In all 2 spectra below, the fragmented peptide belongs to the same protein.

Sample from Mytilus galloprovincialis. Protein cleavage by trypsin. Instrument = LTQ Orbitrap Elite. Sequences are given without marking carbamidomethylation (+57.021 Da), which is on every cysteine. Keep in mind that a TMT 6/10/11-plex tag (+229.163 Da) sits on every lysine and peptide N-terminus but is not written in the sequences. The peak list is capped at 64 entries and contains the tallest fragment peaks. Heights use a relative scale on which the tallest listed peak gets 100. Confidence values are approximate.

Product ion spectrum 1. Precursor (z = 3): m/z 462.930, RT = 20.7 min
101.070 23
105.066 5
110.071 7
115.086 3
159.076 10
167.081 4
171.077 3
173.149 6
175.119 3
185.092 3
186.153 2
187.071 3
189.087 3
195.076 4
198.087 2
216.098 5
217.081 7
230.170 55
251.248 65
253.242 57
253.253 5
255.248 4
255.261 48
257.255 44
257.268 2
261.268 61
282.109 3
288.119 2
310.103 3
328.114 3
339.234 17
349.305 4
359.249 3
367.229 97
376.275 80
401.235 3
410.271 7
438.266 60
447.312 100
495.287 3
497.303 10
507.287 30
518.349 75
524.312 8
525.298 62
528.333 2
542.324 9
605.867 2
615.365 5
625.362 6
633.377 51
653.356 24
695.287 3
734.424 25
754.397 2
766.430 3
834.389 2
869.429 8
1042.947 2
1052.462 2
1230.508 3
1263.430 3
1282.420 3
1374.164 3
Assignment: HASQTDAAK (0.99)
Matched peaks: 376.275 -> y1, 447.312 -> y2, 518.349 -> y3, 633.377 -> y4, 734.424 -> y5, 367.229 -> b1, 438.266 -> b2, 525.298 -> b3, 653.356 -> b4, 754.397 -> b5, 869.429 -> b6, 359.249 -> y1-NH3, 615.365 -> y4-H2O, 507.287 -> b3-H2O, 339.234 -> a1, 410.271 -> a2, 497.303 -> a3, 625.362 -> a4, 159.076 -> internal AS, 187.071 -> internal DA, 189.087 -> internal TD-CO, 198.087 -> internal SQ-H2O, 216.098 -> internal SQ, 217.081 -> internal TD, 288.119 -> internal TDA, 101.070 -> Imm-Q, 110.071 -> Imm-H, 230.170 -> intact tag

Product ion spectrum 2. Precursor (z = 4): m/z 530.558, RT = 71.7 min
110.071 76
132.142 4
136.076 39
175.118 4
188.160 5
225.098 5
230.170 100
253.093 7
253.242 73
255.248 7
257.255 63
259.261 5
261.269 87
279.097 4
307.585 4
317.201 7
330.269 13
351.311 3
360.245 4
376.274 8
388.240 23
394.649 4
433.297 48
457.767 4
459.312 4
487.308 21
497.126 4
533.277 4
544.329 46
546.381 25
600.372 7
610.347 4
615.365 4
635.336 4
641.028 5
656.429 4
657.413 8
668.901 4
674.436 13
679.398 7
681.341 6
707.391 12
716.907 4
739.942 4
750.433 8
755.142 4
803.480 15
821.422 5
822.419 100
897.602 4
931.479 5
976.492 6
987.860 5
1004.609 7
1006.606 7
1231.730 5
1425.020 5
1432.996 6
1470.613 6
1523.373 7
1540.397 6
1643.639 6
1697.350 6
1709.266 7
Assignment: SAVGYDHKEQLGK (0.99)
Matched peaks: 376.274 -> y1, 433.297 -> y2, 546.381 -> y3, 674.436 -> y4, 803.480 -> y5, 317.201 -> b1, 388.240 -> b2, 487.308 -> b3, 544.329 -> b4, 707.391 -> b5, 822.419 -> b6, 656.429 -> y4-H2O, 657.413 -> y4-NH3, 360.245 -> a2, 459.312 -> a3, 679.398 -> a5, 225.098 -> internal DH-CO, 253.093 -> internal DH, 279.097 -> internal YD, 610.347 -> internal DHK, 615.365 -> internal KEQ, 110.071 -> Imm-H, 136.076 -> Imm-Y, 230.170 -> intact tag

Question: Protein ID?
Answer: Cortactin (MGAL_10B060792, A0A8B6BP95).

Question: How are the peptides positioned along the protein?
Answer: HASQTDAAK (209-217), SAVGYDHKEQLGK (270-282).

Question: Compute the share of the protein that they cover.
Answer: 22 of 723 residues, which is 3%.